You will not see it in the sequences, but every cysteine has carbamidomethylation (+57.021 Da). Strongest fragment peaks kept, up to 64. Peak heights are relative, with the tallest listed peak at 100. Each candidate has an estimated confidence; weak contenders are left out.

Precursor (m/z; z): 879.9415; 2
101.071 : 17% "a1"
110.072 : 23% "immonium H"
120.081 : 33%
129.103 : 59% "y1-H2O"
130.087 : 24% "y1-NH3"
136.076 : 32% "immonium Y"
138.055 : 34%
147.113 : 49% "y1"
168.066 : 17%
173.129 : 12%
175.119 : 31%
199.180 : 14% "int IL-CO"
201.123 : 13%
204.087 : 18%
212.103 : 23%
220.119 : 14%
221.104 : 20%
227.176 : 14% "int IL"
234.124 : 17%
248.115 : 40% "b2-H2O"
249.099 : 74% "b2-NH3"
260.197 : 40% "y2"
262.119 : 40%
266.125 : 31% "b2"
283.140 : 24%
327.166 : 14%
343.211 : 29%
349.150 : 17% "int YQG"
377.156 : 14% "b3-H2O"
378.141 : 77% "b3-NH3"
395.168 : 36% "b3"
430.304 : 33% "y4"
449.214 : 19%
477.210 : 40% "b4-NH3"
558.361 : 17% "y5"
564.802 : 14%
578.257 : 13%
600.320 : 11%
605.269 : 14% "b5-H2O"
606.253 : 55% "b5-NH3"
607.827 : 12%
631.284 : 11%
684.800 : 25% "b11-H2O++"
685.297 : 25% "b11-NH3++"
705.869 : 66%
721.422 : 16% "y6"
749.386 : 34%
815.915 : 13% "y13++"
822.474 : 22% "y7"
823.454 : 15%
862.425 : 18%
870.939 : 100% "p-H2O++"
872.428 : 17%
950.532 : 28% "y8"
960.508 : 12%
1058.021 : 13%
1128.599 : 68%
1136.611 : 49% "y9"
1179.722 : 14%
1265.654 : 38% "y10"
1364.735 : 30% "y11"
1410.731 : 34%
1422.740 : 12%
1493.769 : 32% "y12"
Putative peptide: QHEVEWQTYQGILK (confidence 0.99)
Mods: none
Error: -3.0 ppm
Intensity explained: 60%
Bonds covered: 12 of 13
Protein: Transmembrane protein 62 (TMEM62, Q0P6H9)
Location: 113-126
Taxon: Homo sapiens
Observed mass: 1757.868 Da
Residues the ladder does not order: G11-I12

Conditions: In terms of species, the sample is from Homo sapiens. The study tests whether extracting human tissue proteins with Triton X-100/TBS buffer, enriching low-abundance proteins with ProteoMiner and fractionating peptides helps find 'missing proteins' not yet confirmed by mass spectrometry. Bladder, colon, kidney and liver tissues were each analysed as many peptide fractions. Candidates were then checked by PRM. Recorded for this sample: material: kidney tissue; method: LC-MS/MS, Q Exactive HF. The digesting enzyme was trypsin. These are HCD spectra.